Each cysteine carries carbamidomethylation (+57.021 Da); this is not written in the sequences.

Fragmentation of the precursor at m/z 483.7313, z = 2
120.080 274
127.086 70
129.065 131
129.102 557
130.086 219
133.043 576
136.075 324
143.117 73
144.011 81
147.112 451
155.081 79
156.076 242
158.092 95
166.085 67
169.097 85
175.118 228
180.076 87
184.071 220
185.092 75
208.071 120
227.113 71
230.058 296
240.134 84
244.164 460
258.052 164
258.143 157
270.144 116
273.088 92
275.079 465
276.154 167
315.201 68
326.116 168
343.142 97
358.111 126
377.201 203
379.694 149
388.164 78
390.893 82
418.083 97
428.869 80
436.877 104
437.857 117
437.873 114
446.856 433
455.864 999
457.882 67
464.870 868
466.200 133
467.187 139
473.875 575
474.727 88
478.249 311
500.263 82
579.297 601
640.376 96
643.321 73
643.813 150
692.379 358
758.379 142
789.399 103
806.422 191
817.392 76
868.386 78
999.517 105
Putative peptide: CNITTTEK
Est. probability: 99%
Mods: only the fixed ones; Chemical formula: C38H67N11O16S; Theoretical neutral mass: 965.4488 Da; Share of listed intensity explained: 35%; Bonds covered: 7 of 7; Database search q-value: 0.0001; Stretches of unproven order: none
Matched peaks:
120.080 274 ?
127.086 70 ?
129.065 131 ?
129.102 557 y1-H2O
130.086 219 y1-NH3
133.043 576 a1
136.075 324 ?
143.117 73 ?
144.011 81 ?
147.112 451 y1
155.081 79 ?
156.076 242 ?
158.092 95 ?
166.085 67 ?
169.097 85 ?
175.118 228 ?
180.076 87 ?
184.071 220 ?
185.092 75 ?
208.071 120 ?
227.113 71 ?
230.058 296 ?
240.134 84 ?
244.164 460 ?
258.052 164 b2-NH3
258.143 157 y2-H2O
270.144 116 ?
273.088 92 ?
275.079 465 b2
276.154 167 y2
315.201 68 ?
326.116 168 ?
343.142 97 ?
358.111 126 ?
377.201 203 y3
379.694 149 ?
388.164 78 b3
390.893 82 ?
418.083 97 ?
428.869 80 ?
436.877 104 ?
437.857 117 ?
437.873 114 ?
446.856 433 ?
455.864 999 ?
457.882 67 ?
464.870 868 ?
466.200 133 ?
467.187 139 ?
473.875 575 ?
474.727 88 prec-H2O++
478.249 311 y4
500.263 82 ?
579.297 601 y5
640.376 96 ?
643.321 73 ?
643.813 150 ?
692.379 358 y6
758.379 142 ?
789.399 103 y7-NH3
806.422 191 y7
817.392 76 ?
868.386 78 ?
999.517 105 ?

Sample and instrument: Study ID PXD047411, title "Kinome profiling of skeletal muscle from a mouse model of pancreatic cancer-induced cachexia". Source organism: Mus musculus. The study examines how pancreatic cancer-induced cachexia changes the active kinome of skeletal muscle. Mice received orthotopic pancreatic cancer cells or a sham surgery. Quadriceps muscle was collected when tumour-bearing mice showed cachexia and was profiled by kinase inhibitor bead enrichment and LC-MS/MS. Sample details: strain: C57BL/6J; material: quadriceps muscle; extract: multiplexed kinase inhibitor bead enrichment. Protein cleavage by trypsin. Instrument and fragmentation method: Q Exactive HF, HCD.